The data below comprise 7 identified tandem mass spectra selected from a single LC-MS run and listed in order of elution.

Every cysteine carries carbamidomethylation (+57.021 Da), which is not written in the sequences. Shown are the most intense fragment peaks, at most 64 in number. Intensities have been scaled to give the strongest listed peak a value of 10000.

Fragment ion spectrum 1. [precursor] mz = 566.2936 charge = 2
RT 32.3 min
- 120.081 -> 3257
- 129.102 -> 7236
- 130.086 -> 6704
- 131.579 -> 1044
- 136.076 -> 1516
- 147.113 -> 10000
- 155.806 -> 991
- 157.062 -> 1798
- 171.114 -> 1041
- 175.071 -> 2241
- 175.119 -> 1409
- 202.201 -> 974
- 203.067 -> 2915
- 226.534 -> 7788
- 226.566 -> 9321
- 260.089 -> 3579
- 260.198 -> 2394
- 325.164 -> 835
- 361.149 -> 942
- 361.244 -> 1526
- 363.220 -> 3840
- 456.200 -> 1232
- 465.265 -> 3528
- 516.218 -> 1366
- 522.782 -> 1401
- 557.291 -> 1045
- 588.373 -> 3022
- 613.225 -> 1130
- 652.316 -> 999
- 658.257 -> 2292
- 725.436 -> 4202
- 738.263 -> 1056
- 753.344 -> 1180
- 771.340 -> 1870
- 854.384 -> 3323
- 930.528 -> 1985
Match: SDGFHNLTLK 99%
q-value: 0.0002 | Source protein: NAD-binding protein (FOMPIDRAFT_160885, S8DT83)
Matched peaks: 120.081 imm. F, 129.102 y1-H2O, 130.086 y1-NH3, 147.113 y1, 175.071 a2, 203.067 b2, 260.089 b3, 260.198 y2, 361.244 y3, 363.220 y6++, 456.200 int. GFHN, 465.265 y8++, 522.782 y9++, 557.291 precursor-H2O++, 588.373 y5, 658.257 b6, 725.436 y6, 753.344 b7-H2O, 771.340 b7, 854.384 b8-H2O

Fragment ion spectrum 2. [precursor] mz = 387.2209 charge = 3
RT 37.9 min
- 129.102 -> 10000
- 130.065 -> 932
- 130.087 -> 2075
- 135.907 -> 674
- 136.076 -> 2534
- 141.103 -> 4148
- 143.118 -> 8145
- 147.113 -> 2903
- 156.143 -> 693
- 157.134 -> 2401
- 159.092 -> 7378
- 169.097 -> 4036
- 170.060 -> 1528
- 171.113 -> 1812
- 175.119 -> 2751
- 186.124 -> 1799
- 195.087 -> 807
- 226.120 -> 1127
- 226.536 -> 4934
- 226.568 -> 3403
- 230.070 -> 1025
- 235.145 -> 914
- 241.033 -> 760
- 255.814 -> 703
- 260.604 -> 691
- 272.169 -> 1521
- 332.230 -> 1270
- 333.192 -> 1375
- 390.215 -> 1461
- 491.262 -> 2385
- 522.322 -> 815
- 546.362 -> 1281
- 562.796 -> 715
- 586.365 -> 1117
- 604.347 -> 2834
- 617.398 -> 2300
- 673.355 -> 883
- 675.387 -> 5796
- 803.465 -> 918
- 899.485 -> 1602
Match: AVADWATLGKK 99%
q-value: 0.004
Matched peaks: 129.102 y1-H2O, 130.087 y1-NH3, 143.118 a2, 147.113 y1, 159.092 imm. W, 171.113 b2, 332.230 y3, 546.362 y5, 617.398 y6

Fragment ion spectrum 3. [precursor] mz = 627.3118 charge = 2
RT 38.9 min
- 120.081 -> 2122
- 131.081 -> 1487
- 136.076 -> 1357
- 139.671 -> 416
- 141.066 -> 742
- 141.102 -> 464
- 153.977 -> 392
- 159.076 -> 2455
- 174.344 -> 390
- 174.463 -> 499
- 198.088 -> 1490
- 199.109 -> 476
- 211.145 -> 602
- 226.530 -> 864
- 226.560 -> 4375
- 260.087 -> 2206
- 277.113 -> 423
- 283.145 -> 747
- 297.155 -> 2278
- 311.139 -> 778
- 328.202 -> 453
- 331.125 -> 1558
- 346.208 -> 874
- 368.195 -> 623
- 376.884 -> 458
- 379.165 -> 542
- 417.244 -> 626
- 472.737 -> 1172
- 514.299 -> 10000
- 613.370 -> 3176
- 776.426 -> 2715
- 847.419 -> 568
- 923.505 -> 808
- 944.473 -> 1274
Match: ASGDFYVPAQAK 99%
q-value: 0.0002 | Source protein: 60S ribosomal protein L7 (FOMPIDRAFT_1024565, S8E162)
Matched peaks: 120.081 imm. F, 131.081 a2, 136.076 imm. Y, 141.066 b2-H2O, 159.076 b2, 198.088 b3-H2O, 260.087 int. SGD, 283.145 int. FY-CO, 297.155 int. PAQ, 311.139 int. FY, 331.125 b4, 346.208 y3, 368.195 int. PAQA, 417.244 y4, 514.299 y5, 613.370 y6, 776.426 y7, 923.505 y8

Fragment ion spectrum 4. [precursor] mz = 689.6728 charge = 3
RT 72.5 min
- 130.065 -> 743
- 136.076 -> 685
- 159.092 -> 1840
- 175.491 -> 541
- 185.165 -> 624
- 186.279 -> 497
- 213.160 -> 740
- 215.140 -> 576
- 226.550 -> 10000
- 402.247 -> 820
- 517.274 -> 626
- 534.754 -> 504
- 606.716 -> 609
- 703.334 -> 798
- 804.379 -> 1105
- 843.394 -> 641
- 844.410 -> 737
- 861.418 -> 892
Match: IIQHLWDNWGTDADGGLR 90%
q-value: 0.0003 | Source protein: Survival protein SurE-like phosphatase/nucleotidase domain-containing protein (FOMPIDRAFT_1046173, S8EJ93)
Matched peaks: 159.092 imm. W, 402.247 y4, 517.274 y5, 703.334 y7, 804.379 y8, 843.394 y9-H2O, 861.418 y9

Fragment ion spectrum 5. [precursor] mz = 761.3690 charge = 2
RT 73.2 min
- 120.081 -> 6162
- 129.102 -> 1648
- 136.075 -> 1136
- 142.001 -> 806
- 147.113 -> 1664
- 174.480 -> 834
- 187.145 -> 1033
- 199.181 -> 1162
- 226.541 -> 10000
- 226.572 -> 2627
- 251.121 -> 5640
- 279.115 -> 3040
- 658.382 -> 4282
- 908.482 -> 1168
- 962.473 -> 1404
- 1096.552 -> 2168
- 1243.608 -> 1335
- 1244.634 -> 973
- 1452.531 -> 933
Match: MFFSTSYPAELTK 90%
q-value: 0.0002
Matched peaks: 120.081 imm. F, 129.102 y1-H2O, 136.075 imm. Y, 147.113 y1, 251.121 a2, 279.115 b2, 658.382 y6, 908.482 y8, 1096.552 y10, 1243.608 y11

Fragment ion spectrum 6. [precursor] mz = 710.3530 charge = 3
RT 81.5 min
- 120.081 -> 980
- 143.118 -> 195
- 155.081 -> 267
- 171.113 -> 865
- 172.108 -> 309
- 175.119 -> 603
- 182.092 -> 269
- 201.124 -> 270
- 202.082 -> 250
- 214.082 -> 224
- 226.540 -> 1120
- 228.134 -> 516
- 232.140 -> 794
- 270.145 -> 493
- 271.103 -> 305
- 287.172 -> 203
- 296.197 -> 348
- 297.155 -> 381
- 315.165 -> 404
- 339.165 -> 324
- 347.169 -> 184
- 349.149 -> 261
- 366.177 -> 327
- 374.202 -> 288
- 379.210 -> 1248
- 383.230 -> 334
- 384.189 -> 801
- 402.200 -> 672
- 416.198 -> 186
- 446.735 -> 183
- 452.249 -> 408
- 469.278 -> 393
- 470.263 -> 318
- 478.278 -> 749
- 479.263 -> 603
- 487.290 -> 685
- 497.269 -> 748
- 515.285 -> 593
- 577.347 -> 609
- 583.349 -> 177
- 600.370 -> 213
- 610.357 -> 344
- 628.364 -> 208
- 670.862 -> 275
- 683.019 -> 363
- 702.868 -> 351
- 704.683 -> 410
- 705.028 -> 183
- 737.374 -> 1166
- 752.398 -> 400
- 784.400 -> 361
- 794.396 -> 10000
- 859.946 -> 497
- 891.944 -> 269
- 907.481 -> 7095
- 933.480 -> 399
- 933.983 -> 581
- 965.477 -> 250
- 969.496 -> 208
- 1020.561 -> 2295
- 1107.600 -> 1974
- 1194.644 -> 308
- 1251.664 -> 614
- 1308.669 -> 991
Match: QAFSQYGNILDSIVM(ox)RDR 90%
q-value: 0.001 | Source protein: RRM domain-containing protein (FOMPIDRAFT_1022753, S8FWH4)
Matched peaks: 120.081 imm. F, 172.108 a2, 175.119 y1, 182.092 b2-H2O, 347.169 b3, 416.198 b4-H2O, 446.735 y7++, 702.868 y12++, 704.683 precursor-NH3+++, 752.398 y13-CH4SO++, 784.400 y13++, 859.946 y15-CH4SO++, 891.944 y15++, 933.480 y16-CH4SO++, 933.983 y16-CH4SO++ isotope, 965.477 y16++

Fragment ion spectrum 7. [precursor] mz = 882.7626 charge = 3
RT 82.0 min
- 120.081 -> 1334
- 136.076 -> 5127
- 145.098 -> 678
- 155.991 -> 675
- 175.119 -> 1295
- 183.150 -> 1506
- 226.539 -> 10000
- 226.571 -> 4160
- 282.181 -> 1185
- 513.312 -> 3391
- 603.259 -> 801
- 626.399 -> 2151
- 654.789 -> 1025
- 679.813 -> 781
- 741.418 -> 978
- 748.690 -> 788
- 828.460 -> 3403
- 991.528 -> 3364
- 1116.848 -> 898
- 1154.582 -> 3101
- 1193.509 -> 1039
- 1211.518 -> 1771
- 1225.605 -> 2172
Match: TAYSWKDEETPIAYYSDLPQLR 90%
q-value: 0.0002 | Source protein: Tail specific protease domain-containing protein (FOMPIDRAFT_1160890, S8FUV1)
Matched peaks: 136.076 imm. Y, 145.098 a2, 175.119 y1, 282.181 int. PIA, 513.312 y4, 626.399 y5, 654.789 b11++, 741.418 y6, 828.460 y7, 991.528 y8, 1154.582 y9, 1193.509 b10-H2O, 1211.518 b10, 1225.605 y10

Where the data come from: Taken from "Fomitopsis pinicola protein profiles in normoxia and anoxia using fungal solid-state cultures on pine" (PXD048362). Sample source (organism): Fomitopsis pinicola. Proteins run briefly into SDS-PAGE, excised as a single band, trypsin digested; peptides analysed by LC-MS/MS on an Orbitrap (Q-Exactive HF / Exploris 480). Digestion protease: trypsin. Acquisition instrument: Orbitrap Exploris 480.